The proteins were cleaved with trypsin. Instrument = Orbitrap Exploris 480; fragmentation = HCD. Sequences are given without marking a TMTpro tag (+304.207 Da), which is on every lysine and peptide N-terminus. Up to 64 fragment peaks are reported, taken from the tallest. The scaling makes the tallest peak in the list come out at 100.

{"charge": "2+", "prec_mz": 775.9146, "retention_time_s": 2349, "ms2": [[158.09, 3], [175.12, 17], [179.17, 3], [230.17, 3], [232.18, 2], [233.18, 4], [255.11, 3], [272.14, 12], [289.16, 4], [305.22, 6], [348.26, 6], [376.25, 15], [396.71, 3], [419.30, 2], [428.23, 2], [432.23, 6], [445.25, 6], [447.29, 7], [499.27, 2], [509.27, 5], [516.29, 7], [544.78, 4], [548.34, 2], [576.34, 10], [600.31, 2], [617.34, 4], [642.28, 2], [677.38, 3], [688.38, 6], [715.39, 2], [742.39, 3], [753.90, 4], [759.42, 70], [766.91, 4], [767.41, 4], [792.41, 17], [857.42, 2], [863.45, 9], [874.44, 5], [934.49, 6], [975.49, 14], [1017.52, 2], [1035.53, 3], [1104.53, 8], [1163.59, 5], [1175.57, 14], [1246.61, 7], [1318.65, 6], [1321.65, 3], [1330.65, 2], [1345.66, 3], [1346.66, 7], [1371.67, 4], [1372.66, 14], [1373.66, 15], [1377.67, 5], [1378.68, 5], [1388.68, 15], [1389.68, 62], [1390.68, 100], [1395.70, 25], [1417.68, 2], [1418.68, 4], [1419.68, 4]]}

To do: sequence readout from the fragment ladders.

The neutral mass calculated from the precursor m/z 775.9146 and charge 2+ is 1549.815 Da.

Take water plus a proton (19.018) as the start and read the y series from the C-terminus:
y1 175.12: +156.10 = R
y2 289.16: +114.04 = N
y? 445.25: +156.09 = perhaps R, or G + V (order unknown)
y? 516.29: +71.04 = A
y? 617.34: +101.05 = T
y? 688.38: +71.04 = A
y? 759.42: +71.04 = A
y? 874.44: +115.02 = D
y? 975.49: +101.05 = T
y? 1104.53: +129.04 = E
y? 1175.57: +71.04 = A
From the final y ion to the full peptide (MH+): 375.25 = A with the terminal +304.21

The b ions, taken from the N-terminus, build up from a proton (1.007):
b1 376.25: +375.24 = A with the terminal +304.21
b2 447.29: +71.04 = A
b3 576.34: +129.05 = E
b4 677.38: +101.04 = T
b5 792.41: +115.03 = D
b6 863.45: +71.04 = A
b7 934.49: +71.04 = A
b8 1035.53: +101.04 = T
b? 1163.59: +128.06 = perhaps Q, or A + G (order unknown)
From the last b ion to the whole peptide (MH+ - H2O): 369.22 = an unresolved gap

From b 1163.59, y 445.25 and the neutral mass: 57.01 = G
From b 1163.59, y 289.16 and the neutral mass: 99.08 = V

The peptide that matches is AAETDAATAGVNR, with a calculated mass of 1549.802 Da.

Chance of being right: 0.99
Assignments: y1-17 = 158.09, y1 = 175.12, y2-17 = 272.14, y2 = 289.16, intact tag = 305.22, a1 = 348.26, b1 = 376.25, a2 = 419.30, y4-17 = 428.23, y4 = 445.25, b2 = 447.29, y5-17 = 499.27, y5 = 516.29, a3 = 548.34, b3 = 576.34, y6-17 = 600.31, y6 = 617.34, b4 = 677.38, y7 = 688.38, y8-17 = 742.39, y8 = 759.42, p-18^2 = 766.91, p-17^2 = 767.41, b5 = 792.41, y9-17 = 857.42, b6 = 863.45, y9 = 874.44, b7 = 934.49, y10 = 975.49, b8-18 = 1017.52, b8 = 1035.53, y11 = 1104.53, b10 = 1163.59, y12 = 1175.57